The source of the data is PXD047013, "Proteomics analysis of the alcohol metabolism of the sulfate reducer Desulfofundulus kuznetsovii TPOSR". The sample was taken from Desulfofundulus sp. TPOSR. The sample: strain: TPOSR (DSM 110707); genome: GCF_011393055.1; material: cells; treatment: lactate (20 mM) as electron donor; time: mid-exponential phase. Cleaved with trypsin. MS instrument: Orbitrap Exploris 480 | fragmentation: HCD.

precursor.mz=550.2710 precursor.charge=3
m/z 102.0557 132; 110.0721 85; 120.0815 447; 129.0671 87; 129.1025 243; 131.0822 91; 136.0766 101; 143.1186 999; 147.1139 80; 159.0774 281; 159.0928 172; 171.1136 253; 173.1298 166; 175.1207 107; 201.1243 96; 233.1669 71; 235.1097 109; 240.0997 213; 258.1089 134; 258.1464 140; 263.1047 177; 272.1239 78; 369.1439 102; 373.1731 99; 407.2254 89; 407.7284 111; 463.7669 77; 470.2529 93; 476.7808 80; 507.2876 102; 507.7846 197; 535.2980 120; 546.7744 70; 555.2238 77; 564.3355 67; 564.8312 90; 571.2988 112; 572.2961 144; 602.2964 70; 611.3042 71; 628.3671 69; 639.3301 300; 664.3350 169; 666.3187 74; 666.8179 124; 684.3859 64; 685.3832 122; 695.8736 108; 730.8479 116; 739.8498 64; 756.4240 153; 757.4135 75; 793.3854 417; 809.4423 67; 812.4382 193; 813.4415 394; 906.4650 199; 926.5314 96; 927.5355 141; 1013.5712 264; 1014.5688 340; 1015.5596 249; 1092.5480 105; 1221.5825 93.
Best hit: no confident match
Observed mass: 1647.791 Da